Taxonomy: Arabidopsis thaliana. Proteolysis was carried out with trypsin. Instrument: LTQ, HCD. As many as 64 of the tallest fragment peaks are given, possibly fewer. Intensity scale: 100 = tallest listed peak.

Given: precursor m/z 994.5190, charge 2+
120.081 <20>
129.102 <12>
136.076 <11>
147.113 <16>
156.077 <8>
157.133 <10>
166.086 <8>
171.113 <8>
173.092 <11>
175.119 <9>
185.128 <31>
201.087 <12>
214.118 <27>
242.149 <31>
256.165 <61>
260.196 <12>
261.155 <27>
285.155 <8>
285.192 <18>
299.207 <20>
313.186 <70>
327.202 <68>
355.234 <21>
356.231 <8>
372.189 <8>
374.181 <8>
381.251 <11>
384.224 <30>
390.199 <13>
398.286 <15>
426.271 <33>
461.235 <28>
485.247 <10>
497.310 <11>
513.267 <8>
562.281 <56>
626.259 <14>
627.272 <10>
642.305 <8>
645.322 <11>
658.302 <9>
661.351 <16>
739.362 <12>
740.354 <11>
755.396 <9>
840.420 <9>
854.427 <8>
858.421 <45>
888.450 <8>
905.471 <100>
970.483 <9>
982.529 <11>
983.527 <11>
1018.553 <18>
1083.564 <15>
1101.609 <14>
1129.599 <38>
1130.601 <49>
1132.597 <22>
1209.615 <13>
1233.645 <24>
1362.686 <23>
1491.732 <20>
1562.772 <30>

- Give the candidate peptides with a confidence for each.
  {"IAAAVAEETNLPFVTAENK": "99%"}

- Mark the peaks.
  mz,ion
120.081,immonium F
129.102,y_1-H2O
147.113,y_1
157.133,a_2
171.113,int. AV
173.092,int. TA
185.128,b_2
201.087,int. AE
214.118,int. AAA
242.149,int. AAV
256.165,b_3
261.155,y_2
299.207,a_4
313.186,int. AAAV
327.202,b_4
372.189,y_3-H2O
390.199,y_3
426.271,b_5
461.235,y_4
497.310,b_6
562.281,y_5
645.322,int. PFVTAE
661.351,y_6
755.396,b_8
858.421,y_16-NH3^2+
888.450,y_8-NH3
905.471,y_8
970.483,b_10
1018.553,y_9
1083.564,b_11
1132.597,y_10
1233.645,y_11
1362.686,y_12
1491.732,y_13
1562.772,y_14

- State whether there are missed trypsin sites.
  None were missed.

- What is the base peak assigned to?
  Assignment for m/z 905.471: y_8, i.e. the last 8 residues (PFVTAENK), charge 1+.